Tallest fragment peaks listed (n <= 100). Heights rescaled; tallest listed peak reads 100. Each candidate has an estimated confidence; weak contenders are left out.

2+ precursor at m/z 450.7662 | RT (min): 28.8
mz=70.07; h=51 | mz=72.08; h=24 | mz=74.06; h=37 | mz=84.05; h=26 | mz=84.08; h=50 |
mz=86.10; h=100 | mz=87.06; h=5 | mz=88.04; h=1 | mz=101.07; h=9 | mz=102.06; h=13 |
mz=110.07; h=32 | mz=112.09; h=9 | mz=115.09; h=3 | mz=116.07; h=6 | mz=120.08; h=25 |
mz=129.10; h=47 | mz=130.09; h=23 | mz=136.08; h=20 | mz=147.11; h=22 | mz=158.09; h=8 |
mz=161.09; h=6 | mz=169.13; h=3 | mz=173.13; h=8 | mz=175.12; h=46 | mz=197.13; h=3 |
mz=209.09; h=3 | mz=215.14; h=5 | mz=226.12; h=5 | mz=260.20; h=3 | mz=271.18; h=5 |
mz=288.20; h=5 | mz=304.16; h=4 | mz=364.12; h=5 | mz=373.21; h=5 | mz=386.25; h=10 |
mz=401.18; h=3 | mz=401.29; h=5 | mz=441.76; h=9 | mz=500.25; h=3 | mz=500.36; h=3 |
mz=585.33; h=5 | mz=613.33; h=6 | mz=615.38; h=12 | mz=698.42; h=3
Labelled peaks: 175.12 (y1 +R), 288.20 (y2 +L), 401.29 (y3 +I), 500.36 (y4 +V), 615.38 (y5 +D), 386.25 (y6++ +R), 401.18 (b3 +ERD), 500.25 (b4 +V), 613.33 (b5 +I), 158.09 (y1-NH3), 271.18 (y2-NH3), 102.06 (a1), 585.33 (a5), 441.76 (prec-H2O++), 72.08 (imm V), 84.05 (imm E-H2O), 86.10 (imm L/I), 88.04 (imm D), 112.09 (imm R-NH3)
Peptide: ERDVILR
Confidence: 90%
PTMs: none
Chemical formula: C38H69N13O12
Error: -1.1 ppm
Matched intensity: 44%

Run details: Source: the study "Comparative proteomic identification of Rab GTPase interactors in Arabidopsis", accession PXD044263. Sample: Arabidopsis thaliana. Sample conditions: strain: Col-0; material: roots; treatment: naphthyl acetic acid; dose: 5 µM; time: 3 days after treatment (17 days growth); medium: 0.3x Murashige and Skoog, 1% sucrose, liquid; extract: anti-GFP co-immunoprecipitation of crosslinked microsomes. The digestion used trypsin. Source instrument: Q Exactive.